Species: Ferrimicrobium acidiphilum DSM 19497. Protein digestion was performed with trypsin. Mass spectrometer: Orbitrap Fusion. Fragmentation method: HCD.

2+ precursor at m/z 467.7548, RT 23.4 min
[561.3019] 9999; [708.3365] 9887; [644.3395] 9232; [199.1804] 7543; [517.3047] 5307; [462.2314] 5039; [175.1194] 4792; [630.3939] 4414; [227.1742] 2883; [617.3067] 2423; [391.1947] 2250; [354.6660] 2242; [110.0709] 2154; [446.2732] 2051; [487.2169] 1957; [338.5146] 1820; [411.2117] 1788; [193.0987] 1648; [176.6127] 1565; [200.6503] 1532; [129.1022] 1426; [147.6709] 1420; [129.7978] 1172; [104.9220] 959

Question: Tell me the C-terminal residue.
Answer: R = arginine.

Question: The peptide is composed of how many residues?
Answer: Peptide length = 8 residues.

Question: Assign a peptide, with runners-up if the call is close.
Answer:
1) LLM[Oxidation]VATDR (confidence 99%)

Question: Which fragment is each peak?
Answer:
175.1194	y1
199.1804	a2
227.1742	b2
391.1947	y3
411.2117	y7^2
462.2314	y4
561.3019	y5
644.3395	y6-64
708.3365	y6

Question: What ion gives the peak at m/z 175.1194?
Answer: m/z 175.1194, ion y1, the last residue (R), charge 1+.

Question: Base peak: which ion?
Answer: That peak, m/z 561.3019, is y5: the last 5 residues (VATDR), charge 1+.

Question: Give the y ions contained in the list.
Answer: y1, y3, y4, y5, y6 and y7.

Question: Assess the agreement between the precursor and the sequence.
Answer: The theoretical m/z is 467.7550, which gives an error of -0.3 ppm.